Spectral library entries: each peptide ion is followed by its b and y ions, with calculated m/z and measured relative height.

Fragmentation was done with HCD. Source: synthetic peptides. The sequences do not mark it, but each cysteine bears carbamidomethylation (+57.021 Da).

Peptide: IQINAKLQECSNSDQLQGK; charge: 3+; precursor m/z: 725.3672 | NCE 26
204.134 10 y2
242.150 59 b2
332.193 6 y3
355.234 7 b3
445.277 3 y4
469.277 1 b4
519.801 1 b9^2
540.314 2 b5
568.754 2 y10^2
573.336 4 y5
599.816 1 b10^2
668.409 3 b6
688.362 5 y6
743.870 1 b13^2
775.394 8 y7
781.493 1 b7
801.383 1 b14^2
817.894 5 y14^2
853.412 8 y15^2
865.412 2 b15^2
889.437 7 y8
909.552 2 b8
910.434 35 y16^2
921.954 2 b16^2
966.976 100 y17^2
976.469 7 y9
985.984 1 b17^2
1014.494 1 b18^2
1031.005 7 y18^2
1038.594 2 b9
1136.500 4 y10
1265.543 4 y11
1393.601 1 y12
1506.685 1 y13

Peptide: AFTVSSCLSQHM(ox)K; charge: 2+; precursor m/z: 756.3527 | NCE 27
147.113 4 y1
219.113 28 b2
294.148 16 y2
320.160 44 b3
419.229 8 b4
431.207 20 y3
547.242 24 y9^2
559.266 8 y4
596.776 20 y10^2
646.298 24 y5
647.300 72 y11^2
720.834 16 y12^2
759.382 12 y6
919.412 20 y7
1006.444 40 y8
1093.476 100 y9
1192.545 28 y10
1218.557 8 b11
1293.593 20 y11

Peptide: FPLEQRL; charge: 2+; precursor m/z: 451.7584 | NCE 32
132.102 10 y1
245.128 10 b2
288.203 2 y2
378.224 89 y6^2
416.262 31 y3
545.304 76 y4
658.388 100 y5
755.441 42 y6

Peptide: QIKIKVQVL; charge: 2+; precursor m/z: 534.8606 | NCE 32
132.102 28 y1
231.170 44 y2
242.150 23 b2
355.750 9 b6^2
359.229 14 y3
414.289 8 y7^2
419.779 6 b7^2
469.313 22 b8^2
470.831 5 y8^2
483.329 14 b4
586.392 38 y5
699.476 33 y6
710.492 6 b6
827.571 100 y7
940.655 5 y8

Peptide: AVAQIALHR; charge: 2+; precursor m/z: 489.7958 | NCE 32
171.113 59 b2
175.119 31 y1
242.150 12 b3
305.195 2 y5^2
312.178 14 y2
369.224 5 y6^2
370.208 15 b4
404.743 19 y7^2
425.262 24 y3
483.293 3 b5
496.299 82 y4
554.330 2 b6
609.383 86 y5
737.442 37 y6
808.479 100 y7
907.547 2 y8

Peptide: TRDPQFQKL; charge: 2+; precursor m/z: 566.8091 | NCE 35
132.102 2 y1
258.156 10 b2
260.197 44 y2
299.651 11 b5^2
373.183 79 b3
388.255 3 y3
437.214 2 b7^2
470.236 6 b4
535.324 5 y4
598.294 100 b5
745.363 72 b6
760.435 14 y6
873.421 99 b7
875.462 2 y7
1001.516 4 b8

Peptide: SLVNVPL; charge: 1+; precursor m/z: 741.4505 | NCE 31
201.123 71 b2
229.155 90 y2
300.192 50 b3
414.235 100 b4
513.303 84 b5
610.356 48 b6

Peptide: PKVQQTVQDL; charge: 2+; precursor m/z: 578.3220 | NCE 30
132.102 56 y1
226.155 27 b2
247.129 92 y2
325.223 16 b3
341.698 11 b6^2
375.187 48 y3
391.232 19 b7^2
453.282 25 b4
455.261 27 b8^2
474.256 7 y4
512.775 77 b9^2
575.304 6 y5
581.341 25 b5
682.388 37 b6
703.362 4 y6
781.457 100 b7
909.515 59 b8
1024.542 28 b9
1058.584 4 y9

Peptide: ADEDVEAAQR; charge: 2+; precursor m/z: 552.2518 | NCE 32
175.119 13 y1
187.071 38 b2
303.178 10 y2
316.114 11 b3
337.185 1 y6^2
374.215 23 y3
431.141 24 b4
445.252 50 y4
530.209 6 b5
574.294 100 y5
659.252 2 b6
673.363 39 y6
788.390 46 y7
917.432 22 y8
1032.459 4 y9

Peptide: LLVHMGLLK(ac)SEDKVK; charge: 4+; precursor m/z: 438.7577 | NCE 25
147.113 5 y1
187.642 1 y3^2
227.175 9 b2
232.155 1 b4^2
245.155 2 y4^2
246.181 2 y2
353.193 5 y6^2
374.276 5 y3
430.576 2 y11^3
438.245 13 y7^2
439.270 7 b8^2
463.303 3 b4
476.262 49 y12^3
489.303 5 y4
494.787 10 y8^2
509.285 100 y13^3
546.980 79 y14^3
551.329 2 y9^2
579.840 16 y10^2
618.346 7 y5
645.360 31 y11^2
651.365 13 b6
705.378 30 y6
713.890 28 y12^2
763.424 2 y13^2
764.449 9 b7
875.483 8 y7
988.567 1 y8

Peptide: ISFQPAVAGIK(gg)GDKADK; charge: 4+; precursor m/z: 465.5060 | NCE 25
147.113 4 y1
201.123 6 b2
262.140 2 y2
330.186 4 y8^3
333.177 2 y3
348.192 1 b3
349.193 2 y9^3
372.872 8 y10^3
405.895 5 y11^3
438.233 9 y7^2
461.272 4 y4
461.925 15 y13^3
476.250 45 b4
494.775 8 y8^2
523.285 48 y9^2
558.804 100 y10^2
573.303 16 b5
576.299 1 y5
608.338 93 y11^2
633.320 11 y6
643.857 9 y12^2
644.340 27 b6
692.383 49 y13^2
743.409 5 b7
756.412 4 y14^2
875.458 7 y7
1045.564 3 y9
1116.601 1 y10

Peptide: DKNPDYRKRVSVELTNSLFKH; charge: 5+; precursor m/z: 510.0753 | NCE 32
156.077 100 y1
216.124 3 y3^2
244.129 15 b2
272.666 4 y4^2
284.172 9 y2
316.182 7 y5^2
358.172 10 b3
373.203 4 y6^2
423.727 2 y7^2
431.240 27 y3
529.946 15 b13^3
544.324 11 y4
567.641 8 b14^3
570.252 17 b5
601.323 7 b15^3
631.356 10 y5
639.338 9 b16^3
668.348 4 b17^3
729.894 9 b12^2
730.399 3 y18^3
745.399 7 y6
794.416 16 b13^2
850.958 10 b14^2
901.481 3 b15^2
958.503 4 b16^2

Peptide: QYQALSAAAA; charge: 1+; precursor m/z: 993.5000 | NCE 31
292.129 90 b2
420.188 100 b3
491.225 98 b4
604.309 17 b5
691.341 15 b6
762.378 12 b7
833.415 10 b8

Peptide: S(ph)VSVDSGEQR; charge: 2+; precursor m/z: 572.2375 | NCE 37
175.119 11 y1
267.074 7 b2
303.178 23 y2
354.106 4 b3
432.220 2 y3
489.242 12 y4
576.274 58 y5
691.301 100 y6
790.369 21 y7
877.401 38 y8